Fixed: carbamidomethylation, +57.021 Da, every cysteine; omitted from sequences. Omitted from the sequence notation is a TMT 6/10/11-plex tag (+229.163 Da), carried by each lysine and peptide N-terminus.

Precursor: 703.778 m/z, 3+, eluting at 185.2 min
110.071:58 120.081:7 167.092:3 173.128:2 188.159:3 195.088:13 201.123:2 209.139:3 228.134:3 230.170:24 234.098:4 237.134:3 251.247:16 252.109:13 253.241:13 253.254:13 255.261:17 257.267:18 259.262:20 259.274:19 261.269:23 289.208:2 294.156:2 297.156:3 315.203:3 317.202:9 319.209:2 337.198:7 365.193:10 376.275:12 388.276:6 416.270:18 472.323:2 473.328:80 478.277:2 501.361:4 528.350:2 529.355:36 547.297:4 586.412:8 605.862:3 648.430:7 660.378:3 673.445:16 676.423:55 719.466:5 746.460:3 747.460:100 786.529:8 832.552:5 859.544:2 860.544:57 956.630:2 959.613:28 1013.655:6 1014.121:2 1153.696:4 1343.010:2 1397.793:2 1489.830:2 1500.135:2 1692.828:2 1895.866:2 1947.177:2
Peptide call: SVLFALVHGGLLSLPK (0.99)
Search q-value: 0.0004 | From protein: ER membrane protein complex subunit 1 (MGAL_10B057739, A0A8B6GS44) | Protein's organism: Mytilus galloprovincialis | Precursor neutral mass: 2108.312 Da
Fragment ions:
110.071 58 imm H
120.081 7 imm F
167.092 3 int. HG-CO
173.128 2 int. LS-CO
188.159 3 ?
195.088 13 int. HG
201.123 2 int. LS
209.139 3 int. VH-CO
228.134 3 int. GGL
230.170 24 whole tag
234.098 4 ?
237.134 3 int. VH
251.247 16 ?
252.109 13 int. HGG
253.241 13 ?
253.254 13 ?
255.261 17 ?
257.267 18 ?
259.262 20 ?
259.274 19 ?
261.269 23 ?
289.208 2 a1
294.156 2 int. VHG
297.156 3 ?
315.203 3 ?
317.202 9 b1
319.209 2 ?
337.198 7 ?
365.193 10 int. HGGL
376.275 12 y1
388.276 6 a2
416.270 18 b2
472.323 2 ?
473.328 80 y2
478.277 2 ?
501.361 4 a3
528.350 2 ?
529.355 36 b3
547.297 4 ?
586.412 8 y3
605.862 3 b10 2+
648.430 7 a4
660.378 3 ?
673.445 16 y4
676.423 55 b4
719.466 5 a5
746.460 3 ?
747.460 100 b5
786.529 8 y5
832.552 5 a6
859.544 2 ?
860.544 57 b6
956.630 2 y7
959.613 28 b7
1013.655 6 y8
1014.121 2 ?
1153.696 4 b9
1343.010 2 ?
1397.793 2 ?
1489.830 2 ?
1500.135 2 ?
1692.828 2 ?
1895.866 2 ?
1947.177 2 ?

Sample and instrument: The specimen is from Mytilus galloprovincialis. Recorded for this sample: material: oocytes; multiplexed conditions: seawater control, DMSO 1.5 M, ethylene glycol 1.5 M, each cryoprotectant with flash freezing or monitored slow freezing; fraction: 8. The proteins underwent trypsin digestion. Source instrument: LTQ Orbitrap Elite.